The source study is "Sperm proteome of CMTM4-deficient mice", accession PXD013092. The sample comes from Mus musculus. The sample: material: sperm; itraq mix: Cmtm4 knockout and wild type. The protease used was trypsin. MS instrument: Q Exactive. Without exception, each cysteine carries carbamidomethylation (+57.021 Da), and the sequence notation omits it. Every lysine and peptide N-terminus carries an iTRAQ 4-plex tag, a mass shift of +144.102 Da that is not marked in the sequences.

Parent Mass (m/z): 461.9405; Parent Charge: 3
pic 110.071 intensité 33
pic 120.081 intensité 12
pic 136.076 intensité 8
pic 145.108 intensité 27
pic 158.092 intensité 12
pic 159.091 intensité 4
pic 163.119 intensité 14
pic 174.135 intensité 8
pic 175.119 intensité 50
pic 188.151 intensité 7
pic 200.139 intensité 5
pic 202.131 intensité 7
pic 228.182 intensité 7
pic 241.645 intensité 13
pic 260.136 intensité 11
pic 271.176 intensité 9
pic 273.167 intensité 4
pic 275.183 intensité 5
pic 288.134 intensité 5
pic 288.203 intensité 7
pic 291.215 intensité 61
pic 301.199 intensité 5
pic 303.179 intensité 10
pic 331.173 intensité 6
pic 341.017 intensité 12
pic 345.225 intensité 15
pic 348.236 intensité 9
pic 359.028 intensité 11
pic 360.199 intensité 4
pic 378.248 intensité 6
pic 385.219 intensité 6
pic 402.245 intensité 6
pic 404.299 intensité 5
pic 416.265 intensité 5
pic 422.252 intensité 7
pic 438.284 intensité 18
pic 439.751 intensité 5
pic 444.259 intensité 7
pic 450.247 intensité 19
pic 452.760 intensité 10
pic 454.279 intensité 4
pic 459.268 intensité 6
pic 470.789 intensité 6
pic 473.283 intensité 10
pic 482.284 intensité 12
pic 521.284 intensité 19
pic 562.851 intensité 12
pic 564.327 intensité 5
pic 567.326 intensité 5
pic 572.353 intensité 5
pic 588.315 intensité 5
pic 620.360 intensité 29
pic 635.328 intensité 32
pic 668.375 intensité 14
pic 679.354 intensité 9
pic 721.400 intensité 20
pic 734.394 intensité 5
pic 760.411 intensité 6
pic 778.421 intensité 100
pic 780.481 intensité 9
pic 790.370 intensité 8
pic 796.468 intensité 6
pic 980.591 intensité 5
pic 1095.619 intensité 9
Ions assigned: immonium F 120.081 | whole tag 145.108 | b1 260.136 | y1 291.215 | a2 303.179 | b2 331.173 | a3 416.265 | y2 438.284 | b3 444.259 | y5^2 470.789 | y7^2 562.851 | y3 567.326 | y4 668.375
Leading candidate: DALKTEFK [90%]
Elemental formula: C55[13C]9H106N13[15N]3O17
Theoretical neutral mass: 1382.8135 Da
Precursor mass error: -10.0 ppm
Share of listed intensity explained: 24%
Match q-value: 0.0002
Species: Mus musculus